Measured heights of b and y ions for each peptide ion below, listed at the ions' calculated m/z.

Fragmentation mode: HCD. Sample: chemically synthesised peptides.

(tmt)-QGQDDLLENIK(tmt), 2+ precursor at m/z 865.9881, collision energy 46
358.229	400 (b1),
376.276	390 (y1),
415.250	170 (b2),
489.360	140 (y2),
543.309	120 (b3),
603.403	90 (y3),
658.336	300 (b4),
732.445	40 (y4),
773.363	1000 (b5),
845.529	30 (y5),
886.447	170 (b6),
958.613	10 (y6),
999.531	80 (b7),
1128.573	30 (b8),
1242.616	30 (b9)

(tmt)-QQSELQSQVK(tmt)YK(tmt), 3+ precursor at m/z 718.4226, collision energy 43
358.229	1000 (b1),
376.276	720 (y1),
448.802	60 (y3^2+),
486.287	590 (b2),
498.336	70 (y4^2+),
539.339	660 (y2),
573.319	380 (b3),
605.882	60 (y6^2+),
669.911	50 (y7^2+),
702.362	900 (b4),
807.964	40 (b10^2+),
815.446	290 (b5),
896.597	160 (y3),
943.505	190 (b6),
995.665	80 (y4),
1030.537	110 (b7),
1158.595	70 (b8),
1210.756	60 (y6)

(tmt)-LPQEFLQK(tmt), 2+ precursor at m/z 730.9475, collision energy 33
343.254	750 (b1),
376.276	170 (y1),
440.307	10 (b2),
504.334	170 (y2),
559.824	200 (y7^2+),
568.366	10 (b3),
617.418	120 (y3),
697.408	160 (b4),
764.487	140 (y4),
844.477	60 (b5),
893.529	110 (y5),
957.561	60 (b6),
1021.588	50 (y6),
1085.619	50 (b7),
1118.641	1000 (y7)

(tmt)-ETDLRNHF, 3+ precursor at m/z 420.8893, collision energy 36
166.086	460 (y1),
303.145	30 (y2),
343.690	120 (y5^2+),
359.213	130 (b1),
422.740	250 (b5^2+),
460.260	150 (b2),
479.761	200 (b6^2+),
548.291	20 (b7^2+),
573.289	50 (y4),
575.287	1000 (b3),
686.373	30 (y5),
688.371	80 (b4),
958.516	30 (b6)

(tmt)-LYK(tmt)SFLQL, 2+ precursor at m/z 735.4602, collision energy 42
132.102	80 (y1),
260.160	90 (y2),
343.254	820 (b1),
475.807	830 (b4^2+),
506.318	460 (b2),
549.342	1000 (b5^2+),
605.884	460 (b6^2+),
669.913	190 (b7^2+),
863.576	90 (b3),
950.608	110 (b4),
964.603	90 (y6),
1097.676	90 (b5),
1127.666	100 (y7),
1210.760	40 (b6)

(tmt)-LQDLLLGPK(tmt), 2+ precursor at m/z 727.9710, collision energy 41
343.254	560 (b1),
376.276	300 (y1),
471.313	140 (b2),
473.328	380 (y2),
530.350	630 (y3),
586.340	1000 (b3),
643.434	330 (y4),
699.424	520 (b4),
756.518	120 (y5),
812.508	480 (b5),
869.602	110 (y6),
925.592	180 (b6),
982.613	90 (b7),
984.629	40 (y7),
1112.688	60 (y8)

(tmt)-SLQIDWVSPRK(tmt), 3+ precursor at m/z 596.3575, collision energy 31
315.218	20 (y3^2+),
317.202	30 (b1),
358.734	20 (y4^2+),
376.276	20 (y1),
430.286	30 (b2),
501.308	1000 (y6^2+),
558.345	50 (b3),
558.822	10 (y7^2+),
615.364	20 (y8^2+),
671.429	30 (b4),
679.393	30 (y9^2+),
735.935	40 (y10^2+),
786.456	510 (b5),
972.535	40 (b6),
1071.604	20 (b7)

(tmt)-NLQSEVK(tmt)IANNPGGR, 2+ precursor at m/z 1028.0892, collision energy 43
175.119	230 (y1),
232.140	30 (y2),
289.162	30 (y3),
344.213	1000 (b1),
386.215	370 (y4),
457.297	320 (b2),
500.258	80 (y5),
585.356	300 (b3),
614.300	50 (y6),
629.382	50 (b7^2+),
672.388	150 (b4),
685.338	100 (y7),
685.924	20 (b8^2+),
798.422	60 (y8),
801.430	400 (b5),
900.499	190 (b6),
1155.680	30 (y9),
1254.748	30 (y10),
1257.757	30 (b7),
1383.791	20 (y11),
1470.823	30 (y12)

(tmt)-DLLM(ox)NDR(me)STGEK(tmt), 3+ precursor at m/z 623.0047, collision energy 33
332.197	20 (y4^2+),
345.197	300 (b1),
375.713	10 (y5^2+),
376.276	200 (y1),
458.281	130 (b2),
460.772	1000 (y6^2+),
505.318	80 (y2),
518.285	50 (y7^2+),
559.297	150 (b7^2+),
562.340	260 (y3),
571.365	200 (b3),
575.307	90 (y8^2+),
602.813	70 (b8^2+),
648.824	30 (y9^2+),
653.337	20 (b9^2+),
663.387	170 (y4),
705.366	50 (y10^2+),
718.401	40 (b4),
746.369	60 (b11^2+),
750.419	220 (y5),
761.908	120 (y11^2+),
832.444	20 (b5),
947.471	120 (b6)

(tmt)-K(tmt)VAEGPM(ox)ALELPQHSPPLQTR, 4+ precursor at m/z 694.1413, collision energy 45
175.119	150 (y1),
276.167	50 (y2),
294.218	70 (b1^2+),
307.685	20 (y5^2+),
343.752	90 (b2^2+),
356.211	60 (y6^2+),
379.270	160 (b3^2+),
404.225	60 (y3),
443.792	340 (b4^2+),
468.257	20 (y8^2+),
472.302	1000 (b5^2+),
517.309	50 (y4),
520.829	320 (b6^2+),
587.428	130 (b1),
594.347	730 (b7^2+),
614.362	260 (y5),
629.865	580 (b8^2+),
686.497	40 (b2),
711.415	930 (y6),
750.928	180 (b10^2+),
757.534	80 (b3),
798.447	490 (y7),
807.470	10 (b11^2+),
886.576	150 (b4),
935.506	210 (y8),
943.598	140 (b5),
1063.564	50 (y9),
1160.617	170 (y10),
1258.723	10 (b8),
1273.701	20 (y11)

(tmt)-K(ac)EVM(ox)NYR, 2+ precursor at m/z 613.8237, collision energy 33
175.119	820 (y1),
338.182	180 (y2),
388.215	140 (b4^2+),
400.276	730 (b1),
445.236	70 (b5^2+),
452.225	170 (y3),
529.318	940 (b2),
628.387	1000 (b3),
698.329	160 (y5),
775.422	260 (b4),
827.372	130 (y6),
889.465	340 (b5),
1052.528	200 (b6)

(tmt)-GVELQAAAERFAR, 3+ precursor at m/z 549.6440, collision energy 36
175.119	220 (y1),
246.156	20 (y2),
275.166	80 (y4^2+),
287.192	20 (b1),
375.206	10 (y6^2+),
386.260	60 (b2),
393.224	40 (y3),
410.725	20 (y7^2+),
446.243	10 (y8^2+),
515.303	310 (b3),
549.326	1000 (y4),
566.815	70 (y10^2+),
627.854	40 (b10^2+),
628.387	170 (b4),
631.336	30 (y11^2+),
701.388	40 (b11^2+),
736.907	100 (b12^2+),
749.405	20 (y6),
756.445	90 (b5),
820.442	20 (y7),
827.482	40 (b6),
891.480	20 (y8),
898.520	10 (b7),
1098.599	30 (b9)